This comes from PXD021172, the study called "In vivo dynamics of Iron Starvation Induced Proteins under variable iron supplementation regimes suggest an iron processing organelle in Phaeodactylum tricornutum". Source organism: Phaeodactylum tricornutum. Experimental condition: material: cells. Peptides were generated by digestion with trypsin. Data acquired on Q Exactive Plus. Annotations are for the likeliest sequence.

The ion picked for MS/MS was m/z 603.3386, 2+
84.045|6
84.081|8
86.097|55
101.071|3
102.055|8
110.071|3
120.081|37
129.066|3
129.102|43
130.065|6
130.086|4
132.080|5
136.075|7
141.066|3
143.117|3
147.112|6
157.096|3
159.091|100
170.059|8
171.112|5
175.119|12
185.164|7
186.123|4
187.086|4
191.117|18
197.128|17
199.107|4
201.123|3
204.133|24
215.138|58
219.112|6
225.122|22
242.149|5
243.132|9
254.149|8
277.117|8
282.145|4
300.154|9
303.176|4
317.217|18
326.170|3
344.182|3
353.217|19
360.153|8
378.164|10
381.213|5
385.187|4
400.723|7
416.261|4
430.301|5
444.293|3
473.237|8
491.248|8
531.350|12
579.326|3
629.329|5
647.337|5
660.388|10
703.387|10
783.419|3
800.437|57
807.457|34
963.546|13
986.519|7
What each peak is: 147.112 [y1 +K], 204.133 [y2 +G], 317.217 [y3 +I], 430.301 [y4 +L], 531.350 [y5 +T], 660.388 [y6 +E], 807.457 [y7 +F], 963.546 [y9 +GV], 243.132 [b2 +EL], 300.154 [b3 +G], 129.102 [y1-H2O], 130.086 [y1-NH3], 186.123 [y2-H2O], 225.122 [b2-H2O], 282.145 [b3-H2O], 381.213 [b4-H2O], 102.055 [a1], 215.138 [a2], 143.117 [int(LG-CO)], 157.096 [int(GV)], 171.112 [int(LG)], 277.117 [int(FE)], 326.170 [int(ETL-H2O)], 344.182 [int(ETL)], 360.153 [int(FET-H2O)], 378.164 [int(FET)], 491.248 [int(FETL)], 84.045 [imm. E-H2O], 84.081 [imm. K-NH3], 86.097 [imm. L/I], 120.081 [imm. F]
Top hit: ELGVFETLIGK [probable]
PTMs: none
Calculated mass: 1204.6703 Da
Bond coverage: 9 of 10
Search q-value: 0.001
Protein: T-complex protein 1 subunit epsilon (PHATRDRAFT_21430, B7G2T8)
Organism: Phaeodactylum tricornutum
Neutral mass: 1204.663 Da
Order not shown by the fragments: E1-L2